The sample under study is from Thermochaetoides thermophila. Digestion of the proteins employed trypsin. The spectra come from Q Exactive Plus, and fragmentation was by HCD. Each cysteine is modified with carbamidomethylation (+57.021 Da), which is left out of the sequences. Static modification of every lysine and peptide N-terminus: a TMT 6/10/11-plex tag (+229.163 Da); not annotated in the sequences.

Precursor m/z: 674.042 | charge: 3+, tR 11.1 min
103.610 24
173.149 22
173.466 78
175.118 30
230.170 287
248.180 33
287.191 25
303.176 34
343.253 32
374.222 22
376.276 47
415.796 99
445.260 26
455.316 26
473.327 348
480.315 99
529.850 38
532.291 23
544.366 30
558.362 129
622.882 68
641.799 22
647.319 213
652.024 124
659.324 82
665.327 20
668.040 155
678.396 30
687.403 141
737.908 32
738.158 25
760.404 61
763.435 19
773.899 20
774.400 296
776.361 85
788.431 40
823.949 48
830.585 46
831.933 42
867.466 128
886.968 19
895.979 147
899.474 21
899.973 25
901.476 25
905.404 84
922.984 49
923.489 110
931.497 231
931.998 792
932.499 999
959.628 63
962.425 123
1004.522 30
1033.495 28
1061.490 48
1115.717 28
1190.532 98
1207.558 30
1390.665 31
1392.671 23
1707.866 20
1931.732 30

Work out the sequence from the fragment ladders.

Converting the precursor at m/z 674.042 (3+) to neutral mass gives 2019.104 Da.

y series, read from the C-terminus, beginning at water plus a proton (19.018):
y1 376.276: +357.258 = K(+229.16)
y2 473.327: +97.051 = P
y3 830.585: +357.258 = K(+229.16)
y4 959.628: +129.043 = E
y 1115.717: +156.089 = a gap that may be R, or G + V (this step gives no order)
Last y ion to MH+: 904.39 = an unassigned stretch

b series (read from the N-terminus; start 1.007, a proton):
b1 287.191: +286.184 = G with the terminal +229.16
b2 374.222: +87.031 = S
b3 445.260: +71.038 = A
b4 532.291: +87.031 = S
b5 647.319: +115.028 = D
b6 776.361: +129.042 = E
b7 905.404: +129.043 = E
b8 962.425: +57.021 = G
b9 1061.490: +99.065 = V
b10 1190.532: +129.042 = E
Beyond the last b ion, up to the whole peptide (MH+, less water): 811.57 = an unassigned stretch

The matched peptide is GSASDEEGVEKPK, calculated mass 2019.109 Da.

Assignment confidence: 0.99
Labelled peaks: 376.276 [y1 +K]; 473.327 [y2 +P]; 830.585 [y3 +K]; 415.796 [y3^2]; 959.628 [y4 +E]; 480.315 [y4^2]; 529.850 [y5^2 +V]; 1115.717 [y6 +G]; 558.362 [y6^2]; 622.882 [y7^2 +E]; 687.403 [y8^2 +E]; 788.431 [y10^2 +SD]; 823.949 [y11^2 +A]; 867.466 [y12^2 +S]; 287.191 [b1 +G]; 374.222 [b2 +S]; 445.260 [b3 +A]; 532.291 [b4 +S]; 647.319 [b5 +D]; 776.361 [b6 +E]; 905.404 [b7 +E]; 962.425 [b8 +G]; 1061.490 [b9 +V]; 1190.532 [b10 +E]; 774.400 [b11^2 +K]; 455.316 [y2-H2O]; 678.396 [y8-H2O^2]; 1033.495 [a9]; 668.040 [precursor-H2O^3]; 230.170 [cleaved tag]